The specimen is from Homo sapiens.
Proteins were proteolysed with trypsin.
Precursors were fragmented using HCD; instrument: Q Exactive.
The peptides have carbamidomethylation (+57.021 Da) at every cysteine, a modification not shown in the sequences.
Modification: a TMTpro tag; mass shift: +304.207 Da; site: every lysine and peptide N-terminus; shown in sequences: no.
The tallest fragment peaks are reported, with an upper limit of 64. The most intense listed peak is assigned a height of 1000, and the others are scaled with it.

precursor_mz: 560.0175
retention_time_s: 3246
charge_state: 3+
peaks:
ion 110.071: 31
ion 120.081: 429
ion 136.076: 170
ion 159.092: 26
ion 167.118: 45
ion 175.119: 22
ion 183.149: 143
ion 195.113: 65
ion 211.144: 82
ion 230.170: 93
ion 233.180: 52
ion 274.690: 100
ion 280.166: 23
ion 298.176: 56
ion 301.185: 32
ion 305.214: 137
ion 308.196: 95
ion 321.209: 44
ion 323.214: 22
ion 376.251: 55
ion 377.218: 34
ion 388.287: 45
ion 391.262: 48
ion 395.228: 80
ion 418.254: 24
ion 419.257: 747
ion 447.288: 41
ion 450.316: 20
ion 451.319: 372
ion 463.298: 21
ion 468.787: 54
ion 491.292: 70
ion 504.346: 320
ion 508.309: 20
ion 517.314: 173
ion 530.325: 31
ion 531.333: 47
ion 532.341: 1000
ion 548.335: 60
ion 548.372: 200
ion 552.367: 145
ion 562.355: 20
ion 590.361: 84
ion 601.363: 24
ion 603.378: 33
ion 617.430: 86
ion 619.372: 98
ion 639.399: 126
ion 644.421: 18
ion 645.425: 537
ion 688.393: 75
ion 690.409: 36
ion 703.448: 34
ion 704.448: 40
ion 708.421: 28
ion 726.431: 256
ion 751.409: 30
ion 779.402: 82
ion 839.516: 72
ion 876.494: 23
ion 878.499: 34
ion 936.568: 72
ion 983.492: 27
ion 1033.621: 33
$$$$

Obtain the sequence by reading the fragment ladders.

The precursor has m/z 560.0175 and charge 3+, which gives a neutral mass of 1677.031 Da.

y ions in order from the C-terminus, measured from water plus a proton (19.018):
y1 451.319: +432.301 = K(+304.21)
y2 552.367: +101.048 = T
y3 639.399: +87.032 = S
y4 726.431: +87.032 = S
y6 936.568: +210.137 = possibly L/I + P (order not shown)
y7 1033.621: +97.053 = P
From the end of the y ladder to the whole peptide (MH+): 644.42 = a gap (residues unknown)

Reading the b ions from the N-terminus, with a proton (1.007) as the start:
b1 419.257: +418.250 = N with the terminal +304.21
b2 532.341: +113.084 = L/I
b3 645.425: +113.084 = L/I

Partial sequence: NLLP[210.137]SSTK. L is written for L/I.

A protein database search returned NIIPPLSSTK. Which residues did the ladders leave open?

210.137 Da is PL, whose residues add up to 210.137.
Peptide mass: 1677.032 Da (calculated).

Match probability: 99%
What each peak is: {"internal PP-CO": 167.12, "internal IP-CO": 183.15, "internal PP": 195.11, "internal IP": 211.14, "internal PLS-H2O": 280.17, "internal PLS": 298.18, "whole tag": 305.21, "internal IPP": 308.20, "a(1)": 391.26, "internal PPLS": 395.23, "b(1)": 419.26, "y(1)": 451.32, "y(6)^2": 468.79, "a(2)": 504.35, "y(7)-H2O^2": 508.31, "y(7)^2": 517.31, "b(2)": 532.34, "y(2)": 552.37, "a(3)": 617.43, "y(3)": 639.40, "b(3)": 645.43, "y(4)-H2O": 708.42, "y(4)": 726.43, "y(6)": 936.57, "y(7)": 1033.62}